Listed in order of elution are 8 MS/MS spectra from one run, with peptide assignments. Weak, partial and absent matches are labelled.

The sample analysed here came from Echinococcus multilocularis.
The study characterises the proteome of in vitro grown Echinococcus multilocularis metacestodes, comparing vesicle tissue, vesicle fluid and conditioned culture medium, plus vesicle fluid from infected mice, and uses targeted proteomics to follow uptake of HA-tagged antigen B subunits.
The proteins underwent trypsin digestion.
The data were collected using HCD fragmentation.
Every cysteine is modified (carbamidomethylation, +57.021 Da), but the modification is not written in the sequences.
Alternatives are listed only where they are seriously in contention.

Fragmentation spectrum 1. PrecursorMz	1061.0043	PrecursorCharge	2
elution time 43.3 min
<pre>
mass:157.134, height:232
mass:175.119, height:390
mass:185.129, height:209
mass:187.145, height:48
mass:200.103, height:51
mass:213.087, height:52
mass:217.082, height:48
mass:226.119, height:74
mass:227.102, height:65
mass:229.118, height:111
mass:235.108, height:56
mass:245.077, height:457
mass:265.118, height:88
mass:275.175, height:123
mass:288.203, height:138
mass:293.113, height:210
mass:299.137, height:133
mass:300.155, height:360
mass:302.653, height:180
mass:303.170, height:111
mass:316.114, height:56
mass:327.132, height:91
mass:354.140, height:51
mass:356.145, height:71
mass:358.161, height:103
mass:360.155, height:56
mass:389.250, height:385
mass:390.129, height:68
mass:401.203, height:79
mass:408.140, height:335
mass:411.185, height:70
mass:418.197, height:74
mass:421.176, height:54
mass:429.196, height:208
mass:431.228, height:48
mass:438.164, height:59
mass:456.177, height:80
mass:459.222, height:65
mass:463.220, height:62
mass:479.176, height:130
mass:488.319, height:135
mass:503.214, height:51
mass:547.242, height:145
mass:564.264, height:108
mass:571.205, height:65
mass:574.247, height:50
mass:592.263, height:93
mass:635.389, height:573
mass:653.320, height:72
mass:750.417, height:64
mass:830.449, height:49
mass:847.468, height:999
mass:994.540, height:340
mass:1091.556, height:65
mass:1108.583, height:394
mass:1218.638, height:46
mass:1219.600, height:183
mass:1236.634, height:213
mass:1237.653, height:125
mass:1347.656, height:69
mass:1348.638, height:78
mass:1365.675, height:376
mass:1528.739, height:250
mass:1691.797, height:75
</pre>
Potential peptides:
- ALDEYYEQNFPDFVTLR selected as M+1 (confidence 99%)
Monoisotopic mass: 2118.9898 Da | Explained intensity: 84% | Source protein: H(+)-transporting two-sector ATPase (EmuJ_000183100, A0A087W0E8) | Neutral mass: 2119.994 Da (M+1 peak)
Fragment annotation: a2 (157.134), y1 (175.119), b2 (185.129), internal PD (213.087), internal DE-CO (217.082), internal LD (229.118), internal DE (245.077), internal EY-CO (265.118), y2 (288.203), internal EY (293.113), internal YY-CO (299.137), b3 (300.155), internal YY (327.132), internal LDE (358.161), internal FPD (360.155), y3 (389.250), internal DEY-H2O (390.129), a4 (401.203), internal DEY (408.140), b4-H2O (411.185), b4 (429.196), internal EYY-H2O (438.164), internal EYY (456.177), internal PDFV (459.222), internal DFVT (463.220), y4 (488.319), a5 (564.264), internal DEYY (571.205), b5-H2O (574.247), b5 (592.263), y5 (635.389), y6 (750.417), y7-NH3 (830.449), y7 (847.468), y8 (994.540), y9-NH3 (1091.556), y9 (1108.583), y10-H2O (1218.638), y10-NH3 (1219.600), y10 (1236.634), y11-H2O (1347.656), y11-NH3 (1348.638), y11 (1365.675), y12 (1528.739), y13 (1691.797)

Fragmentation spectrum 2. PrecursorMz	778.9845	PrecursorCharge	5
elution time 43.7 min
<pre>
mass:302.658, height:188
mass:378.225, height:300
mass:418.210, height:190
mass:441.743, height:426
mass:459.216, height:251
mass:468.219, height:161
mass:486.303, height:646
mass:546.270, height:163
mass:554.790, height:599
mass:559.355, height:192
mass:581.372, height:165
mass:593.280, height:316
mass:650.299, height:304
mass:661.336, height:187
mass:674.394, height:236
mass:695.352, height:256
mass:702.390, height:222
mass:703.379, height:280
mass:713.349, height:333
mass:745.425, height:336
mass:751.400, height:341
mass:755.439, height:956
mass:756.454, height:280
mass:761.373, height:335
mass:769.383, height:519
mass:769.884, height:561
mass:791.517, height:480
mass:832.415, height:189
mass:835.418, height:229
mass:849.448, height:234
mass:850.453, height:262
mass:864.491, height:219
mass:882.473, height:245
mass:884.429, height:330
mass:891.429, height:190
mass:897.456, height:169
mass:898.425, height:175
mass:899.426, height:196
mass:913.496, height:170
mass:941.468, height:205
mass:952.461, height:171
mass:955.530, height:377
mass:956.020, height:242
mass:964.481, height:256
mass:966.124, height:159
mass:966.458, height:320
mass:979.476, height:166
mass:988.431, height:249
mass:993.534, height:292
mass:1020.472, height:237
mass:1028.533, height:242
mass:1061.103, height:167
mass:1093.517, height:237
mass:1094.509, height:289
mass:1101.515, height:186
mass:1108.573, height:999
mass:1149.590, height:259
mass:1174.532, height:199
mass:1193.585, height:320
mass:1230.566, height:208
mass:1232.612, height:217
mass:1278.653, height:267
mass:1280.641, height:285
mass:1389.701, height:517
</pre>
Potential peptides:
- DSRPHGPTSVGIDFTFHGFEYVYGIPEHADSLALR selected as M+3 (confidence 90%)
Monoisotopic mass: 3886.8703 Da | Explained intensity: 22% | Source protein: Glucosidase II subunit alpha (EmuJ_000716600, A0A068Y8P5) | Neutral mass: 3889.886 Da (M+3 peak)
Fragment annotation: y8^2 (441.743), b9-H2O^2 (459.216), b9^2 (468.219), b11^2 (546.270), y10^2 (554.790), y5 (559.355), b5 (593.280), b6 (650.299), y7 (745.425), y8 (882.473), y10 (1108.573), b21^2 (1174.532)

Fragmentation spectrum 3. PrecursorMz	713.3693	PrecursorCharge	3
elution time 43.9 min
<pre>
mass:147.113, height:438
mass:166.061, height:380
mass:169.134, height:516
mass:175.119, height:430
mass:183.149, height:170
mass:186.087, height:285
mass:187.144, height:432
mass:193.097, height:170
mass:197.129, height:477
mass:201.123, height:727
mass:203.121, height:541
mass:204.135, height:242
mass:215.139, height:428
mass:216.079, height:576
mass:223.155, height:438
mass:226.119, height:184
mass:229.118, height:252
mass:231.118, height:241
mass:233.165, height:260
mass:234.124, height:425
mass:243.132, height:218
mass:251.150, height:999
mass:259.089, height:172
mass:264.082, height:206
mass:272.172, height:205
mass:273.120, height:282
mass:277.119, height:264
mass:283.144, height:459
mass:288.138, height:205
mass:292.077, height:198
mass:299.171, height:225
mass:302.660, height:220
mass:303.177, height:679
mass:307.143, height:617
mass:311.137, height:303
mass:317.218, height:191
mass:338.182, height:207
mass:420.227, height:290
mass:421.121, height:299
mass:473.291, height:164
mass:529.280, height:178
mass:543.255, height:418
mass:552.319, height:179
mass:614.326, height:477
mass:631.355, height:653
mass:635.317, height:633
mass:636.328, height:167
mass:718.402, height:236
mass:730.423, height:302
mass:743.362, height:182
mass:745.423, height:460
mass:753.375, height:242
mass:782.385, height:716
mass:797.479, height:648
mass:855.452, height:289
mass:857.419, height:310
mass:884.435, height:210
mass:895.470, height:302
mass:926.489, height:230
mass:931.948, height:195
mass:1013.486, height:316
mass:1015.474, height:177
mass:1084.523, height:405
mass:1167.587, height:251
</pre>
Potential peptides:
- MVGLQAQEISGQLFSQLCK selected as M+1 (confidence 90%)
Monoisotopic mass: 2136.0707 Da | Explained intensity: 24% | Source protein: Conserved oligomeric Golgi complex subunit 8 (EmuJ_000485100, A0A068Y5Z6) | Neutral mass: 2137.086 Da (M+1 peak)
Fragment annotation: y1 (147.113), a2 (203.121), b2 (231.118), internal SGQ (273.120), b3 (288.138), internal GLQ (299.171), y2 (307.143), y3 (420.227), b5 (529.280), y5 (635.317), y17^3 (636.328), y6 (782.385), b8 (857.419), y7 (895.470), y10 (1167.587)

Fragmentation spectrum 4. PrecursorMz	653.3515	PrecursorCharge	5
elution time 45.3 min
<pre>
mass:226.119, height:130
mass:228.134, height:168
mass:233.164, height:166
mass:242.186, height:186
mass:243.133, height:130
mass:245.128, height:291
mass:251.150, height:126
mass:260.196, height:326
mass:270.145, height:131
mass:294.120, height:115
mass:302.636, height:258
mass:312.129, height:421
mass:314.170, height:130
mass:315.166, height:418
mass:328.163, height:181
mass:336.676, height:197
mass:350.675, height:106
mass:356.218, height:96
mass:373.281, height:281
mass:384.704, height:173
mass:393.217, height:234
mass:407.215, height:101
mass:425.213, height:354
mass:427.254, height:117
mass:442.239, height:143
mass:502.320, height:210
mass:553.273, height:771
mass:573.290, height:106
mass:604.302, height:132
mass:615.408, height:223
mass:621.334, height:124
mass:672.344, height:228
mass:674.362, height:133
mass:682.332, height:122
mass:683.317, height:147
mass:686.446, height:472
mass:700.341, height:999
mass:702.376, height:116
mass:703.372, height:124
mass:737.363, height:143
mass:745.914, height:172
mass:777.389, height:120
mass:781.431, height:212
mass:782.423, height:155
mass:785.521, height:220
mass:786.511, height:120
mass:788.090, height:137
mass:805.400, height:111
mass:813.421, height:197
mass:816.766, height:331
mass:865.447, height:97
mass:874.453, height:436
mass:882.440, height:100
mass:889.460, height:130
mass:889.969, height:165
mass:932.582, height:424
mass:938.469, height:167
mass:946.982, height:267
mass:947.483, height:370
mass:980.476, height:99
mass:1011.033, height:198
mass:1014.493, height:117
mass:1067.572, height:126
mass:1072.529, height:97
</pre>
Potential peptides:
- SSHLQFLSNILKDSEASNNDKFVALELLK selected as M+2 (confidence 99%)
Monoisotopic mass: 3259.7089 Da | Explained intensity: 71% | Source protein: fumarate hydratase (EmuJ_000256500, A0A087W2H9) | Neutral mass: 3261.721 Da (M+2 peak)
Fragment annotation: internal NI (228.134), y2-H2O (242.186), internal LE (243.133), internal HL (251.150), y2 (260.196), b3-H2O (294.120), b3 (312.129), internal ALE (314.170), internal LSN (315.166), b6^2 (350.675), internal LEL (356.218), y3 (373.281), b7^2 (407.215), b4 (425.213), internal ALEL (427.254), y4 (502.320), b5 (553.273), y5 (615.408), a6 (672.344), y18^3 (674.362), b6-H2O (682.332), b6-NH3 (683.317), y6 (686.446), b6 (700.341), y13^2 (745.914), b14-NH3^2 (777.389), y14^2 (781.431), y7 (785.521), b7 (813.421), y22^3 (816.766), b8-H2O (882.440), y16^2 (889.460), y16^2 13C (889.969), y8 (932.582), y17-NH3^2 (938.469), y17^2 (946.982), y17^2 13C (947.483), y18^2 (1011.033), b9 (1014.493), y19^2 (1067.572)

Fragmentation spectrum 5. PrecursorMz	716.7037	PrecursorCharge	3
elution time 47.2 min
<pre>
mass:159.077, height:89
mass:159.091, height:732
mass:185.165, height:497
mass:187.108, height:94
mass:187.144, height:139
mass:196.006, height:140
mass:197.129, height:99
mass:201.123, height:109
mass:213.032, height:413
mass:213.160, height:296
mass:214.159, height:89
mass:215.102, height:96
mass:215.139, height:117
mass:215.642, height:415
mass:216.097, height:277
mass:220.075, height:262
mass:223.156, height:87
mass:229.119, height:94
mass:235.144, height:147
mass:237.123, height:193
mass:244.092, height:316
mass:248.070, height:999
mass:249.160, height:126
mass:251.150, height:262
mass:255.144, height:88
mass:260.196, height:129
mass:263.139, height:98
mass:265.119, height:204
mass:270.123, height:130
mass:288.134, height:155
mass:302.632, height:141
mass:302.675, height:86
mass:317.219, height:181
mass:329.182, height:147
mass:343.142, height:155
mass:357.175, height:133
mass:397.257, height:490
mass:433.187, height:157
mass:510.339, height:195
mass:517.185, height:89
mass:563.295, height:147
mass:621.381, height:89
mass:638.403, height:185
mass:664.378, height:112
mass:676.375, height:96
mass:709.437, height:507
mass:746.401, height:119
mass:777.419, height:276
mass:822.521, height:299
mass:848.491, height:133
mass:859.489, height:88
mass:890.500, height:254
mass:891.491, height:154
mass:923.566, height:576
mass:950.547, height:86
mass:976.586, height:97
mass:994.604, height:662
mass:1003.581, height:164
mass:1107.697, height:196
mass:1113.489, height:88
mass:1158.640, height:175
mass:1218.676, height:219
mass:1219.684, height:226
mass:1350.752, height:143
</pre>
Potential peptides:
- SCWTYVDQLATLAQIHLK selected as M+1 (confidence 99%)
Monoisotopic mass: 2146.0881 Da | Explained intensity: 58% | Source protein: Expressed conserved protein (EmuJ_000701500, A0A068Y8B9) | Neutral mass: 2147.089 Da (M+1 peak)
Fragment annotation: immonium W (159.091), internal VD-CO (187.108), internal TL-CO (187.144), internal TL-H2O (197.129), internal VD (215.102), internal TL (215.139), internal DQ-CO (216.097), a2 (220.075), internal IH-CO (223.156), internal YV-CO (235.144), internal TY-CO (237.123), internal DQ (244.092), b2 (248.070), internal IH (251.150), y2 (260.196), internal YV (263.139), internal TY (265.119), internal WT-H2O (270.123), internal WT (288.134), internal DQL (357.175), y3 (397.257), y4 (510.339), b4-H2O (517.185), y5 (638.403), y6 (709.437), y7 (822.521), y8 (923.566), y9-H2O (976.586), y9 (994.604), y10 (1107.697)

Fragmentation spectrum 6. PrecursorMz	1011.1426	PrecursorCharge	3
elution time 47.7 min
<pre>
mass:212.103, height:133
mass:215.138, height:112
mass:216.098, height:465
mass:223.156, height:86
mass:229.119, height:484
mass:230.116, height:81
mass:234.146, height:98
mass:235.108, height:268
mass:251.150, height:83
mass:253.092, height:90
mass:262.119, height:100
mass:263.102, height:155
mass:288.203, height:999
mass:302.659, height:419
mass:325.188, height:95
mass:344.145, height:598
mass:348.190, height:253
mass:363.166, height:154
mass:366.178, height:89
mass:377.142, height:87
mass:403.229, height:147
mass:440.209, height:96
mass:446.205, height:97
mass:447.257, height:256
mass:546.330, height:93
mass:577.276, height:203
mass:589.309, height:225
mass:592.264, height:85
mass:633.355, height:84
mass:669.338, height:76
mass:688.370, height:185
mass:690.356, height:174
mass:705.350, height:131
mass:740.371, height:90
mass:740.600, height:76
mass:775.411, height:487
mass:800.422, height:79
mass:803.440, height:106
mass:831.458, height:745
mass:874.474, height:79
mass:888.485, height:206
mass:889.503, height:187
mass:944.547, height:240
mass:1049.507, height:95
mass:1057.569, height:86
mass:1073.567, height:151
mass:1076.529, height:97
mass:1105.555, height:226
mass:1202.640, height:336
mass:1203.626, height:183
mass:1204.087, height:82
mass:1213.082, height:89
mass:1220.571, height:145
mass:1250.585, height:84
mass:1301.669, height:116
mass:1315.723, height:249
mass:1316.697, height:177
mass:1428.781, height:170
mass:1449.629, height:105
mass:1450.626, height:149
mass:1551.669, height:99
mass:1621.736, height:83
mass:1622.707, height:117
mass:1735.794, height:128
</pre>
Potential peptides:
- DIDFNPN[+0.9840]LDHILATGGDDGCLSVWDLR selected as M+2 (confidence 50%)
- DIDFNPNLDHILATGGDDGCLSVWDLR selected as M+3 (confidence 30%)
- DIDFN[+0.9840]PNLDHILATGGDDGCLSVWDLR selected as M+2 (confidence 10%)
Either deamidation, or the instrument picked a heavier isotope.
Source protein: Protein tssc1 (EmuJ_000534300, A0A068Y7A3) | Neutral mass: 3030.406 Da (M+2 peak)
Fragment annotation (top candidate): internal ATG-H2O (212.103), internal TGG (216.098), b2 (229.119), internal ATG (230.116), y2 (288.203), b3 (344.145), internal LDH (366.178), y3 (403.229), y4 (589.309), y5 (688.370), b13^2 (740.371), y6 (775.411), y7 (888.485), y9 (1105.555), y22-H2O^2 (1204.087), y22^2 (1213.082), y10 (1220.571), y13 (1449.629), y13 13C (1450.626), y15 (1621.736)

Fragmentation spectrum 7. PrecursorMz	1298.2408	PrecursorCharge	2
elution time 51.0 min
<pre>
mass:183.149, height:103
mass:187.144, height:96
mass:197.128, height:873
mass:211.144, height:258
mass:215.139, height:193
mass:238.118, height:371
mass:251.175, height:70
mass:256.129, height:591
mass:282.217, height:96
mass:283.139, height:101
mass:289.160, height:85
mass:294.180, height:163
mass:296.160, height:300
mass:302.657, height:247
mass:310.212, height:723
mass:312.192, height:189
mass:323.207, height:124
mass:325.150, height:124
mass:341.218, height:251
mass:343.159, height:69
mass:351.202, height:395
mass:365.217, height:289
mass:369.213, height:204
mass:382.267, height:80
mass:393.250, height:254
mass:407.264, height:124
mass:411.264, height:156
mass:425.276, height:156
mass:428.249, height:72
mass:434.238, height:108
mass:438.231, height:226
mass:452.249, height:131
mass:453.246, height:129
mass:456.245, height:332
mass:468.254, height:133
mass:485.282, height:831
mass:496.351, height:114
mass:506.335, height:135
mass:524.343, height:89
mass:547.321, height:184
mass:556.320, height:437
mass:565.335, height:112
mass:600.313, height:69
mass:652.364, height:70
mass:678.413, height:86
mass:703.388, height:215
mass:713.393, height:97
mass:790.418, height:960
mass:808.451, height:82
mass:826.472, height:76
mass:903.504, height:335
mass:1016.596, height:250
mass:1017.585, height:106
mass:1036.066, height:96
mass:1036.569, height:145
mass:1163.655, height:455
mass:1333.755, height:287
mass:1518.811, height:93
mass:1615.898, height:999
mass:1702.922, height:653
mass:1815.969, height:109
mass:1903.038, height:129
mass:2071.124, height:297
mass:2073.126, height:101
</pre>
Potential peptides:
- LTLPVPASISPGQGIFLISFAPVNR selected as M+1 (confidence 99%)
Monoisotopic mass: 2593.4632 Da | Explained intensity: 77% | Source protein: Expressed conserved protein (EmuJ_000470500, A0A068Y2Z9) | Neutral mass: 2594.467 Da (M+1 peak)
Fragment annotation: internal LP-CO (183.149), a2 (187.144), b2-H2O (197.128), internal LP (211.144), b2 (215.139), internal PAS-H2O (238.118), internal PAS (256.129), internal PGQ (283.139), y2 (289.160), internal PVP (294.180), b3-H2O (310.212), internal TLP (312.192), internal PVPA (365.217), internal PASI (369.213), b4-H2O (407.264), b4 (425.276), internal PVPAS (452.249), internal PGQGI (453.246), internal PASIS (456.245), y4-NH3 (468.254), y4 (485.282), a5 (496.351), b5-H2O (506.335), b5 (524.343), y5 (556.320), internal PVPASI (565.335), internal PGQGIF (600.313), y6 (703.388), y7 (790.418), y15^2 (808.451), y8 (903.504), y9 (1016.596), y20^2 (1036.066), y20^2 13C (1036.569), y10 (1163.655), y12 (1333.755), y15 (1615.898), y16 (1702.922), y18 (1903.038), y20 (2071.124)

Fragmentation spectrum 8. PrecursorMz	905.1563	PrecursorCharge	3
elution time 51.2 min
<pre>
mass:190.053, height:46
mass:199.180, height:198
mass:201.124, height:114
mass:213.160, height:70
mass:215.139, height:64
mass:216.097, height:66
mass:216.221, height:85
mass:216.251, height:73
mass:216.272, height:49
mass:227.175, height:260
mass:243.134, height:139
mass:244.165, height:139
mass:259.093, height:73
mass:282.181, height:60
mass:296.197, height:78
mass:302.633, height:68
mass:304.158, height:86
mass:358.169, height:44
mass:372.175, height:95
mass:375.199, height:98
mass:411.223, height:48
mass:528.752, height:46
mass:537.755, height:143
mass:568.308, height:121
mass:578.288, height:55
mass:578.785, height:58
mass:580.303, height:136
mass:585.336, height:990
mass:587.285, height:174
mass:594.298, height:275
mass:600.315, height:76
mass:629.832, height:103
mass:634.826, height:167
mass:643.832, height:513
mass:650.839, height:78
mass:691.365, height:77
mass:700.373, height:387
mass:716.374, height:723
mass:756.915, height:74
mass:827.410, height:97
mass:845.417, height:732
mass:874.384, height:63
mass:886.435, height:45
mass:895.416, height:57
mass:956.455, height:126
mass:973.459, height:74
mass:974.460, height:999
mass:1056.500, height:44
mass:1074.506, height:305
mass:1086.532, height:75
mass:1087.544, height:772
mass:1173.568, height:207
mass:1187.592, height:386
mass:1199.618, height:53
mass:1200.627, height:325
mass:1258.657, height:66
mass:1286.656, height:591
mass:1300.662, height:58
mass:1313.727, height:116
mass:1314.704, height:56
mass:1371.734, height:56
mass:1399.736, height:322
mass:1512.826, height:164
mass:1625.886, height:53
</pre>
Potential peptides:
- ISLSASERDDLVLLLLEEMPLAER selected as M+1 (confidence 99%)
Monoisotopic mass: 2711.4415 Da | Explained intensity: 82% | Source protein: tRNA (cytosine(34)-C(5))-methyltransferase (EmuJ_000210000, A0A087W1D2) | Neutral mass: 2712.447 Da (M+1 peak)
Fragment annotation: internal LL-CO (199.180), b2 (201.124), internal LV (213.160), internal LE-CO (215.139), internal LL (227.175), internal LE (243.134), internal EE (259.093), internal PLA (282.181), b3-H2O (296.197), y2 (304.158), y3-NH3 (358.169), internal LEE (372.175), y3 (375.199), internal PLAE (411.223), b10-H2O^2 (528.752), b10^2 (537.755), y5-NH3 (568.308), y5 (585.336), b11^2 (594.298), b12-H2O^2 (634.826), b12^2 (643.832), b13-H2O^2 (691.365), b13^2 (700.373), y6 (716.374), b14^2 (756.915), y7 (845.417), y8-H2O (956.455), y8 (974.460), b10-H2O (1056.500), b10 (1074.506), y9 (1087.544), b11 (1187.592), y10 (1200.627), a12 (1258.657), b12 (1286.656), b13 (1399.736), b14 (1512.826)